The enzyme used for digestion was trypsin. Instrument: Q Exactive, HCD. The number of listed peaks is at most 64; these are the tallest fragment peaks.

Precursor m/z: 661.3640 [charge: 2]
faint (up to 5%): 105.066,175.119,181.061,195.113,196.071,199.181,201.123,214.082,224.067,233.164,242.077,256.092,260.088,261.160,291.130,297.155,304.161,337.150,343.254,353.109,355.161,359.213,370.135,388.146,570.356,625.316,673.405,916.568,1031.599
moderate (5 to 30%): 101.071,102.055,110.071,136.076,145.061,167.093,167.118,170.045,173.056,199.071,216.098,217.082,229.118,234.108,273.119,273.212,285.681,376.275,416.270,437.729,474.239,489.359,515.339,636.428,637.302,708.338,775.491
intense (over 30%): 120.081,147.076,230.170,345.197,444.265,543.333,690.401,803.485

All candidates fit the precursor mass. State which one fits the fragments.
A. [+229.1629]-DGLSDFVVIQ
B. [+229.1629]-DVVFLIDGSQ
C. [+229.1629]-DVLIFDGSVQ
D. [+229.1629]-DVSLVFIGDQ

(B)
b and y ions matched in the spectrum: 2 for A, 10 for B, 3 for C and 3 for D.

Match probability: 0.99
Marked peaks: 101.071 [Q immonium]; 120.081 [F immonium]; 145.061 [int GS]; 147.076 [y1]; 173.056 [int DG]; 201.123 [int ID-CO]; 216.098 [y2-H2O]; 217.082 [y2-NH3]; 229.118 [int ID]; 230.170 [whole tag]; 233.164 [int FL-CO]; 234.108 [y2]; 242.077 [int DGS-H2O]; 260.088 [int DGS]; 261.160 [int FL]; 273.119 [y3-H2O]; 291.130 [y3]; 345.197 [b1]; 388.146 [y4-H2O]; 416.270 [a2]; 444.265 [b2]; 515.339 [a3]; 543.333 [b3]; 690.401 [b4]; 775.491 [a5]; 803.485 [b5]; 916.568 [b6]; 1031.599 [b7]